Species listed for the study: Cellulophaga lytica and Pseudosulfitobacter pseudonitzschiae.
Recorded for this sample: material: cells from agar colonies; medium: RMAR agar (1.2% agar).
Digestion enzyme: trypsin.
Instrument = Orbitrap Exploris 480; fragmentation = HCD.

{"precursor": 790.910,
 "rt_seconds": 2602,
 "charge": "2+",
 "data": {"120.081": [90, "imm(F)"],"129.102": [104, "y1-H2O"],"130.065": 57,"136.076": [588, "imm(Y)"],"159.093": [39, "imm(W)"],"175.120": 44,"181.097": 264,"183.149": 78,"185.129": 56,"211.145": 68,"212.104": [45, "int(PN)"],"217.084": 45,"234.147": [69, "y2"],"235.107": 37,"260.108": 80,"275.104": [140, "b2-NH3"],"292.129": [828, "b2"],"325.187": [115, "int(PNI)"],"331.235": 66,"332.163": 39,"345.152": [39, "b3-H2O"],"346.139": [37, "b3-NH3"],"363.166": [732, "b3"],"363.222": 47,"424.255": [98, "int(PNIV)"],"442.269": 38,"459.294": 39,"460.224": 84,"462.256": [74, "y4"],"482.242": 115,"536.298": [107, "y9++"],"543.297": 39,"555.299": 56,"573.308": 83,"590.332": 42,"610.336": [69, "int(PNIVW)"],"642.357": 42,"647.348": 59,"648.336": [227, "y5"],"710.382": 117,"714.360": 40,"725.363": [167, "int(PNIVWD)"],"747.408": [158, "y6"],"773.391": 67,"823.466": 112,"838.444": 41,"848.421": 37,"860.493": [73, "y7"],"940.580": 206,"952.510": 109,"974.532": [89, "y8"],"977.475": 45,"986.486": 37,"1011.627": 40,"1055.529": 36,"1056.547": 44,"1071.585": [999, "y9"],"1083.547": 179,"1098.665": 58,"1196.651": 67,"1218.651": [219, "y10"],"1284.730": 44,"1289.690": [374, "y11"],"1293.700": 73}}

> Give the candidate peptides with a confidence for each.
1) YQAFPNIVWDISK | secure